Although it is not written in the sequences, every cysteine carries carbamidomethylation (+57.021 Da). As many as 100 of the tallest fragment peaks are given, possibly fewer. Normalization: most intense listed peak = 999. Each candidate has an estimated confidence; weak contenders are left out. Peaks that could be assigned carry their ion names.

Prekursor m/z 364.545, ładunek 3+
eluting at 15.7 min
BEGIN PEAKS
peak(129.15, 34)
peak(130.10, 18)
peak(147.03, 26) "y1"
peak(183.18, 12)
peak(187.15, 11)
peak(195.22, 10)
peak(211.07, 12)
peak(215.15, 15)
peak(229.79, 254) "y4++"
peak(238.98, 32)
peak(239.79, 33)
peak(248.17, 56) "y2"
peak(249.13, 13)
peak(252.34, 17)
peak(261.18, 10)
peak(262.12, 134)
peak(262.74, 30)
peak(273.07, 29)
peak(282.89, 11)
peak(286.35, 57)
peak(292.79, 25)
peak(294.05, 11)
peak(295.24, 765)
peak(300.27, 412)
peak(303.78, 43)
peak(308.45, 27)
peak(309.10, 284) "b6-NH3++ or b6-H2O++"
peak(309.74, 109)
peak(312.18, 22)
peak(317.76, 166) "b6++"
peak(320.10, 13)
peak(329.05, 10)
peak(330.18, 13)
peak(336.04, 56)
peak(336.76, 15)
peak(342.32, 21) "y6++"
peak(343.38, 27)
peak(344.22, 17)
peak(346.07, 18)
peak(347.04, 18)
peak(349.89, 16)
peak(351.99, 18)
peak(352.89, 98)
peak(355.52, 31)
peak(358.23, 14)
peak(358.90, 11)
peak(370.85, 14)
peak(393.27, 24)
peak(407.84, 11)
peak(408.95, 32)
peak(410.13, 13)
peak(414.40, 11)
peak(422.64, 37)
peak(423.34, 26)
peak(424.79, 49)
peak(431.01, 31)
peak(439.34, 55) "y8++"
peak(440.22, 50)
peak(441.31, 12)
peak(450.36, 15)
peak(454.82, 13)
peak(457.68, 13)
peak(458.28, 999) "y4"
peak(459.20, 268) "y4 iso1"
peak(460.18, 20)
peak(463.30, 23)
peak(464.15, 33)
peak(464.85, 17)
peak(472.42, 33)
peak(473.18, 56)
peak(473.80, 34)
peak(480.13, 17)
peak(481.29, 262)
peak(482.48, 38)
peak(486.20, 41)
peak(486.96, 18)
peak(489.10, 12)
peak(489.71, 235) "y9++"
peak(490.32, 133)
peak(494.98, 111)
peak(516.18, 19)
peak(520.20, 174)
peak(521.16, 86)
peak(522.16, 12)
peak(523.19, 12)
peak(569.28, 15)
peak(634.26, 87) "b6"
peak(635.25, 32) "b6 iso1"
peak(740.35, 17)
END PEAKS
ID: LTHGPQPLTK (0.99)
Modifications: none
Explained intensity: 40%
Bonds covered: 6 of 9
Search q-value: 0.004
Observed mass: 1090.613 Da
Cleavage: one end was not made by the enzyme
Order not fixed by the main ion series: H3-G4, P5-Q6, P7-L8

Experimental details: Sample conditions: run type: standard; material: synthetic tryptic peptide pool. Fragmentation was carried out by CID, with Orbitrap Fusion ETD as the instrument. The fragment scans are low resolution (about ±0.5 m/z). No biological sample was used; the peptides were synthesised.